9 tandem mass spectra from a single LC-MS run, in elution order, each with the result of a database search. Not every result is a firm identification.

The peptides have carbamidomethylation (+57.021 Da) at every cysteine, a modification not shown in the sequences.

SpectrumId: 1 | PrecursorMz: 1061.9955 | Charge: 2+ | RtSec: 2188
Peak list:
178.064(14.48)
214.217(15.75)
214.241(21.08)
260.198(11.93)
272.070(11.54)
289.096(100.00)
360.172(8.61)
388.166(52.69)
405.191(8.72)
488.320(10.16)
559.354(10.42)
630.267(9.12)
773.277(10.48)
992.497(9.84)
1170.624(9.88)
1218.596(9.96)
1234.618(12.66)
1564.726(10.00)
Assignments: y2 at 260.20 | y4 at 488.32 | y5 at 559.35 | y11 at 1234.62 | b2 at 289.10 | b3 at 388.17 | b5 at 630.27 | y11-CH4SO at 1170.62 | b2-NH3 at 272.07 | b6-NH3 at 773.28 | a3 at 360.17
Rank 1: CQVQNCVTM[+15.9949]QNNAAGK[+43.0058]LK
Probability correct: 40%
Close rivals: none close

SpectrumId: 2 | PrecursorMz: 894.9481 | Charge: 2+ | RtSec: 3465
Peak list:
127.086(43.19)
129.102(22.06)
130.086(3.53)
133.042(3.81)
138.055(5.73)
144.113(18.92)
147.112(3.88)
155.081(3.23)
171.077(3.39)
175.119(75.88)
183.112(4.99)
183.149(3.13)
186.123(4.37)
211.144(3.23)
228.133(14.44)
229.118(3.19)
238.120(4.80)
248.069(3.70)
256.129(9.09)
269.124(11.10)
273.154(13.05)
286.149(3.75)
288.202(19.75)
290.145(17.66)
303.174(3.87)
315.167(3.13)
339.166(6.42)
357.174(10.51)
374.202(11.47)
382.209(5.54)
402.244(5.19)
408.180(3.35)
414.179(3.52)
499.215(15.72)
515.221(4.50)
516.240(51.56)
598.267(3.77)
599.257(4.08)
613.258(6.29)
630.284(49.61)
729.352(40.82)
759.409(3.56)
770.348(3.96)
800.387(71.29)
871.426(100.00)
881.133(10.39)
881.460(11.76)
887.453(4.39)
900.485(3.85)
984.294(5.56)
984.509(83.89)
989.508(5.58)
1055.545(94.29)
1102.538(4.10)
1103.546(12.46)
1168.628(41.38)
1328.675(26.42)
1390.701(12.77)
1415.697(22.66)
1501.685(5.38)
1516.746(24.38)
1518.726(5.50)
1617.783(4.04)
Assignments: y1 at 175.12 | y2 at 290.15 | y4 at 516.24 | y5 at 630.28 | y6 at 729.35 | y7 at 800.39 | y8 at 871.43 | y9 at 984.51 | y10 at 1055.55 | y11 at 1168.63 | y13 at 1415.70 | y14 at 1516.75 | y15 at 1617.78 | b2 at 273.15 | b3 at 374.20 | b9 at 989.51 | y4-NH3 at 499.22 | y5-NH3 at 613.26 | b2-NH3 at 256.13 | b3-NH3 at 357.17 | a1 at 144.11 | internal-SC at 248.07 | internal-AVNP at 382.21 | immonium C(cam) at 133.04
Rank 1: [+43.0058]-KTTSCLALAAVNPEDR
Probability correct: 70%
Close rivals: K[+43.0058]TTSCLALAAVNPEDR [20%]

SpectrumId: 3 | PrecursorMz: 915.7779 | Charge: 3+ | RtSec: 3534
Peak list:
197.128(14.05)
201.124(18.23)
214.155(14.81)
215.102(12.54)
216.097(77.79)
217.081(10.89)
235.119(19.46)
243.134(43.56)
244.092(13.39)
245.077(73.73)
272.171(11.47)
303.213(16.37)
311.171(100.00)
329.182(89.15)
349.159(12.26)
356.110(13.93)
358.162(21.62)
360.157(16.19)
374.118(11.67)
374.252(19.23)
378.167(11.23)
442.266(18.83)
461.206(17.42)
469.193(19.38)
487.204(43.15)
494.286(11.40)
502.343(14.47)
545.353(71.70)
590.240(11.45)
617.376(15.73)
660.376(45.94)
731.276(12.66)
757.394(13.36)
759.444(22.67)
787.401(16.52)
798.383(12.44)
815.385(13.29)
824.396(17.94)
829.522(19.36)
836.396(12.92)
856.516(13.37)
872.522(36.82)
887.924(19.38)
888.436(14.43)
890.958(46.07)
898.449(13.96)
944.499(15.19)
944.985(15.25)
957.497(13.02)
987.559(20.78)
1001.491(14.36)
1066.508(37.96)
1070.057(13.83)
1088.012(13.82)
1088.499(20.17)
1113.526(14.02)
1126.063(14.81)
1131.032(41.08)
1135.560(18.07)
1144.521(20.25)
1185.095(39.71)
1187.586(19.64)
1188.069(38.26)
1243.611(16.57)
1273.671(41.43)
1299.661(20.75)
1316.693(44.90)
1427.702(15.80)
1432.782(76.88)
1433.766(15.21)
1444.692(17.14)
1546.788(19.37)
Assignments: y2 at 303.21 | y3 at 374.25 | y4 at 545.35 | y5 at 660.38 | y6 at 759.44 | y7 at 872.52 | y8 at 987.56 | y8++ at 494.29 | y12 at 1316.69 | y14++ at 787.40 | y19++ at 1088.01 | b2 at 201.12 | b3 at 329.18 | b4 at 442.27 | b7 at 815.39 | y12-NH3 at 1299.66 | y15-NH3++ at 836.40 | b3-H2O at 311.17 | internal-EDE-H2O at 356.11 | internal-LED at 358.16 | internal-EDE at 374.12 | internal-LEDE at 487.20
Rank 1: ISQLEDELEDEQGSNADLVDK[+43.0058]ARK
Probability correct: 90%
Close rivals: none close
Chemical formula: C112H185N33O47
Theoretical neutral mass: 2744.3101 Da

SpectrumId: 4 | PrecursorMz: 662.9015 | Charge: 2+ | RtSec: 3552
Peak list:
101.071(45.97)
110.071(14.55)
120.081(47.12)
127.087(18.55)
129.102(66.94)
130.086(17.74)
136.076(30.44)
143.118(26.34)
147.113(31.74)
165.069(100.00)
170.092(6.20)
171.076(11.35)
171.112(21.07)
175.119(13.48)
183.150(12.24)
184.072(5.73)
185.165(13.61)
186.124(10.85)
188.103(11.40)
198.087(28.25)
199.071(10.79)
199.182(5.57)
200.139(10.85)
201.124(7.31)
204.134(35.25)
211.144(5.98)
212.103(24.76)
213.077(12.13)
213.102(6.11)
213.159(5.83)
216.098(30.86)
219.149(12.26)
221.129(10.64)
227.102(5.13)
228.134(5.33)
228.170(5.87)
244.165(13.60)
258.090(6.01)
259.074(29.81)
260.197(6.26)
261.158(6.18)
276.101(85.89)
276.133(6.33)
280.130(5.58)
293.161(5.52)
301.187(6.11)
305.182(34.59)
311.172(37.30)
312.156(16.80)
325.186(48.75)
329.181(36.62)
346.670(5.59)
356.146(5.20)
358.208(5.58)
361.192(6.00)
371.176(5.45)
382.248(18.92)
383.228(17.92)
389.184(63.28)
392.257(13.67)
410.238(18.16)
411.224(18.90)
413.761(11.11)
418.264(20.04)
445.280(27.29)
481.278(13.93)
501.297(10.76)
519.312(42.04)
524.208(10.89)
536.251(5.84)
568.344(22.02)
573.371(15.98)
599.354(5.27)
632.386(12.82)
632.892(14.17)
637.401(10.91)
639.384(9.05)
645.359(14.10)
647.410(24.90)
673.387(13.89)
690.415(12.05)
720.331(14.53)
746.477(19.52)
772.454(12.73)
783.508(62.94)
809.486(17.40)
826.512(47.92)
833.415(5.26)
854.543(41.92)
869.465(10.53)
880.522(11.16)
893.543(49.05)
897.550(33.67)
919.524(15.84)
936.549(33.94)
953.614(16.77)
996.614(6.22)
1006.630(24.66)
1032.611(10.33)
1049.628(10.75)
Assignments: y1 at 147.11 | y2 at 260.20 | y4 at 445.28 | y7 at 826.51 | y7++ at 413.76 | y8 at 897.55 | y9 at 996.61 | b2 at 216.10 | b3 at 329.18 | b8 at 880.52 | y1-H2O at 129.10 | y1-NH3 at 130.09 | y5-NH3 at 599.35 | y7-NH3 at 809.49 | b2-H2O at 198.09 | b2-NH3 at 199.07 | b3-H2O at 311.17 | b3-NH3 at 312.16 | b4-H2O at 410.24 | b4-NH3 at 411.22 | b5-H2O at 481.28 | a1 at 101.07 | a2 at 188.10 | a3 at 301.19 | internal-PLK[+43.0058] at 382.25
Rank 1: QSLVAPLK[+43.0058]GQLK
Probability correct: 85%
Close rivals: none close
Chemical formula: C59H105N17O17
Theoretical neutral mass: 1323.7874 Da

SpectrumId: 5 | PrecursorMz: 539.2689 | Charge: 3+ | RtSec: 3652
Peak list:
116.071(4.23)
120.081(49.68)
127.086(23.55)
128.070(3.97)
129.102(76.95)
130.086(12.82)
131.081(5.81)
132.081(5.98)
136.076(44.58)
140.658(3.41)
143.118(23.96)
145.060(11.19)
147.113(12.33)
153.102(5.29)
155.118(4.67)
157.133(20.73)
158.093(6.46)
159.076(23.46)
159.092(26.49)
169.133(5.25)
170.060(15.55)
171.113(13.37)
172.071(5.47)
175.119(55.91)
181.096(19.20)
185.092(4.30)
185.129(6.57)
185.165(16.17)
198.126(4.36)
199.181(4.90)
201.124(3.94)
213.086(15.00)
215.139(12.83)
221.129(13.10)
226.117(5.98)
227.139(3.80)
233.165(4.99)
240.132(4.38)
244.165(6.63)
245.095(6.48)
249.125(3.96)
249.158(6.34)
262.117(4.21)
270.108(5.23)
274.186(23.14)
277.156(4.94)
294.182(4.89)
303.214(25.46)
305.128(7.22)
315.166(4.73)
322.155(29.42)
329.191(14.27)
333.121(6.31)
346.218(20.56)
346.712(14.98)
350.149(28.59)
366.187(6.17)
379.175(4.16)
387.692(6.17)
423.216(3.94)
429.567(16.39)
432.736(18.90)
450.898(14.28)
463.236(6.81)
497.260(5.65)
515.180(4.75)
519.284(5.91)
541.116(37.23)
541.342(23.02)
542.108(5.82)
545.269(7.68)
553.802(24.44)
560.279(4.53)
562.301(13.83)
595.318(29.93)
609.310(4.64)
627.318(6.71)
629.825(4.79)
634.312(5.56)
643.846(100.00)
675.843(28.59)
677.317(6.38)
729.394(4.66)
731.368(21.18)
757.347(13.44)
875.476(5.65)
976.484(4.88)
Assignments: y1 at 147.11 | y4 at 519.28 | y5 at 634.31 | y6 at 731.37 | y6++ at 366.19 | b11++ at 627.32 | y1-H2O at 129.10 | y1-NH3 at 130.09 | y2-NH3++ at 116.07 | b2-H2O at 213.09
Rank 1: TESPDAIK[+43.0058]PDRDTK
Probability correct: 30%
Close rivals: [+43.0058]-TESPDAIKPDRDTK [10%]

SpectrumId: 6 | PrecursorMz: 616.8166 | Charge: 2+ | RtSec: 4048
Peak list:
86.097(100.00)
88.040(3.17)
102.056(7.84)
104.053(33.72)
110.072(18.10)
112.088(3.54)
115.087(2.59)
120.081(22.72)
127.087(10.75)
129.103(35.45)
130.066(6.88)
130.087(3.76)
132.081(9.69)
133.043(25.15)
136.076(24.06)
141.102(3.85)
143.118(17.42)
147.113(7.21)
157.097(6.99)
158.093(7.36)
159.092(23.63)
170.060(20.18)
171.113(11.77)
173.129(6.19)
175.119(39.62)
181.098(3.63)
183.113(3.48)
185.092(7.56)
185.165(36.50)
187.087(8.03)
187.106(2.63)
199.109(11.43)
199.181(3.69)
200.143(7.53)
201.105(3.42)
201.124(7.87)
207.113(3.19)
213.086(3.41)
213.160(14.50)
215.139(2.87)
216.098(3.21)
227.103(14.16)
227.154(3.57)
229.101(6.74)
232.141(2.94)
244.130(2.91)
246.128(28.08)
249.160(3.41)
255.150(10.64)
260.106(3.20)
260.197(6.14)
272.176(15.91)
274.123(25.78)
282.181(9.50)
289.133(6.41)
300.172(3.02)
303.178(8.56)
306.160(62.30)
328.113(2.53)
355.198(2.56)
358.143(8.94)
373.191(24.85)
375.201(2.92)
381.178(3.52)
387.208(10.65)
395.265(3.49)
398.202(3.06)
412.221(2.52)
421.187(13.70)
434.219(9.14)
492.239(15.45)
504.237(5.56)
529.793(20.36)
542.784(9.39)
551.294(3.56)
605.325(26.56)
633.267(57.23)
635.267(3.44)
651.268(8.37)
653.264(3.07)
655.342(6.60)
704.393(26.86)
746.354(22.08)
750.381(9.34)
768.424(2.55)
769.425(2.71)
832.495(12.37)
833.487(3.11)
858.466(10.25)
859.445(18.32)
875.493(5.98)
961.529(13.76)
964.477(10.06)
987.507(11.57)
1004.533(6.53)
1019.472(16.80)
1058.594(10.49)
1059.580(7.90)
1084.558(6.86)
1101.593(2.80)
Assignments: y1 at 175.12 | y2 at 306.16 | y3 at 492.24 | y4 at 605.33 | y5 at 704.39 | y6 at 875.49 | y7 at 1004.53 | y8 at 1101.59 | y8++ at 551.29 | b2 at 229.10 | b3 at 358.14 | y1-NH3 at 158.09 | y2-NH3 at 289.13 | y6-NH3 at 858.47 | y7-NH3 at 987.51 | y8-NH3 at 1084.56 | y8-NH3++ at 542.78 | a2 at 201.11 | internal-PEK[+43.0058] at 398.20 | immonium L/I at 86.10 | immonium E at 102.06 | immonium M at 104.05 | immonium R-NH3 at 112.09 | immonium W at 159.09
Rank 1: MPEK[+43.0058]VLWMR
Probability correct: 90%
Close rivals: none close
Chemical formula: C55H89N15O13S2
Theoretical neutral mass: 1231.6206 Da

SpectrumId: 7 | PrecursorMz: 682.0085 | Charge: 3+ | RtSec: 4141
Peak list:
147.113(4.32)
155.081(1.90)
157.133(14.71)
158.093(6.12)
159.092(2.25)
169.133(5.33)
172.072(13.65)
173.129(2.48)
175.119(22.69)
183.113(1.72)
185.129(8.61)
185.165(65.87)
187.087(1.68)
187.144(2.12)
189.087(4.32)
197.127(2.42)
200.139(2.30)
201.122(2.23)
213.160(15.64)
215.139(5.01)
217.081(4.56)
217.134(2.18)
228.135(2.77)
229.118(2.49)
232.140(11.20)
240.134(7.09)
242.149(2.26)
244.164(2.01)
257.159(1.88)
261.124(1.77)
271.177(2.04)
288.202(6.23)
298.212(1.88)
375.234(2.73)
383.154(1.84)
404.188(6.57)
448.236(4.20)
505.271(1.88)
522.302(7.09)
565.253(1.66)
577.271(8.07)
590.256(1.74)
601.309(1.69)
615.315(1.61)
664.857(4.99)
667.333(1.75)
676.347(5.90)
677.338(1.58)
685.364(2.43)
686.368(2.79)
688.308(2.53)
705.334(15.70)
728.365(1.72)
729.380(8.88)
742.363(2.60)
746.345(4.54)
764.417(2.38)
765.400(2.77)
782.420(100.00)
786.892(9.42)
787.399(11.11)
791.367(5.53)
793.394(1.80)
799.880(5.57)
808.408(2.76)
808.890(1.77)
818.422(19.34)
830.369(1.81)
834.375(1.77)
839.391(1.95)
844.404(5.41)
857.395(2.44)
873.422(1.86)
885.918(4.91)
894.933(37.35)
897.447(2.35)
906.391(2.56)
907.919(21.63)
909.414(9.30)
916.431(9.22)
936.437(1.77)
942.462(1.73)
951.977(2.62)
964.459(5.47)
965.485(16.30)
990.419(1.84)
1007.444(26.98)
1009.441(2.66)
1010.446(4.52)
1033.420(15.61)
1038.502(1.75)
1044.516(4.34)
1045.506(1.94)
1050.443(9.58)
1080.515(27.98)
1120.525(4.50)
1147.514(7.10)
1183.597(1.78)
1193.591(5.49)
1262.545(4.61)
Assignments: none made
Rank 1: not identified

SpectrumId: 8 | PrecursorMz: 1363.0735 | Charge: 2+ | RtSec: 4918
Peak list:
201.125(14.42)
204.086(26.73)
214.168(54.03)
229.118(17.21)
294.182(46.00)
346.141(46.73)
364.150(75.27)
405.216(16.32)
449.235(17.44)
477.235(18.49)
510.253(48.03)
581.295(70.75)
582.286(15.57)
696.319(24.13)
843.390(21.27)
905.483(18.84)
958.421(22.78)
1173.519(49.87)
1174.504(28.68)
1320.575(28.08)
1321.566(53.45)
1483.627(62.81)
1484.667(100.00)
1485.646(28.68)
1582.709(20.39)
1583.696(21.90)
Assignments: y2 at 294.18 | y4 at 510.25 | y5 at 581.30 | y6 at 696.32 | y7 at 843.39 | y10 at 1173.52 | y11 at 1320.58 | y12 at 1483.63 | y13 at 1582.71 | b3 at 364.15 | b4 at 477.24 | y3-H2O at 405.22 | b3-H2O at 346.14 | internal-DL-CO at 201.13 | internal-DL at 229.12
Rank 1: FTDLMEDDSSVYFSENFDASEFK at M+2
Probability correct: 99%
Close rivals: none close
Chemical formula: C121H167N25O45S
Theoretical neutral mass: 2722.1269 Da

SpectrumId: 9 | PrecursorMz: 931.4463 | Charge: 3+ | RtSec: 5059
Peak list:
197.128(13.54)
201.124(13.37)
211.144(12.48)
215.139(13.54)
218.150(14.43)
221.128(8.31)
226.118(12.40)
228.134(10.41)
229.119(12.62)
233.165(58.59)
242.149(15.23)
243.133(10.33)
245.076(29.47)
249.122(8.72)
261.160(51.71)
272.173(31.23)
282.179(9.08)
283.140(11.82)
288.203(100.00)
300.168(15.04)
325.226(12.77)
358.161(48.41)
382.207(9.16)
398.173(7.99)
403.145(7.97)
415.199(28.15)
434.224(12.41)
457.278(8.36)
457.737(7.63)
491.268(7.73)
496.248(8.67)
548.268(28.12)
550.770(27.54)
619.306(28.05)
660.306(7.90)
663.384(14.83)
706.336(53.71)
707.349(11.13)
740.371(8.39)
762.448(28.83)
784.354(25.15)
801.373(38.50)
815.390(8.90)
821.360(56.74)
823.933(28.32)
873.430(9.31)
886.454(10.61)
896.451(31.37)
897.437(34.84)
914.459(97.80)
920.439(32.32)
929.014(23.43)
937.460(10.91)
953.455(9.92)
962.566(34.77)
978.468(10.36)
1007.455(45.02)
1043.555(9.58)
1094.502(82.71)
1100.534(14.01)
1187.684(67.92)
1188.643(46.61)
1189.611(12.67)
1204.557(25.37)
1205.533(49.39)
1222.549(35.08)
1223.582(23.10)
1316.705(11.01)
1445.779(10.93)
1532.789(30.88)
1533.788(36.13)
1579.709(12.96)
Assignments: y2 at 218.15 | y4 at 434.22 | y5 at 548.27 | y6 at 619.31 | y7 at 706.34 | y8 at 821.36 | y9 at 920.44 | y10 at 1007.46 | y11 at 1094.50 | y12 at 1222.55 | y15 at 1579.71 | b2 at 300.17 | b7 at 801.37 | b8 at 914.46 | b8++ at 457.74 | b9 at 1100.53 | b9++ at 550.77 | b22++ at 1223.58 | y2-NH3 at 201.12 | y12-H2O at 1204.56 | y12-NH3 at 1205.53 | b2-NH3 at 283.14 | b3-NH3 at 382.21 | b4-H2O at 496.25 | b4-NH3++ at 249.12 | b7-NH3 at 784.35 | b8-H2O at 896.45 | b8-NH3 at 897.44 | a2 at 272.17 | internal-EL-CO at 215.14 | internal-LD at 229.12 | internal-IQ at 242.15 | internal-EL at 243.13 | internal-DE at 245.08 | internal-LDE at 358.16 | internal-DSAE at 403.15 | internal-WLD at 415.20
Rank 1: QK[+43.0058]VDSAELWLDEIQSSVDSANSEAK
Probability correct: 85%
Close rivals: none close
Chemical formula: C117H186N32O47
Theoretical neutral mass: 2791.3148 Da

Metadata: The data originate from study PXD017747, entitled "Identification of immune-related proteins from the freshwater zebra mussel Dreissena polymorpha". The sample derives from Dreissena polymorpha. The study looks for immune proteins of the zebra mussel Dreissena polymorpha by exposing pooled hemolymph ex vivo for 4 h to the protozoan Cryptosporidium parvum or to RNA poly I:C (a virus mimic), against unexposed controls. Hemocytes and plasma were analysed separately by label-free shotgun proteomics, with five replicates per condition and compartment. Proteins were subjected to digestion with trypsin. Acquired on Q Exactive HF.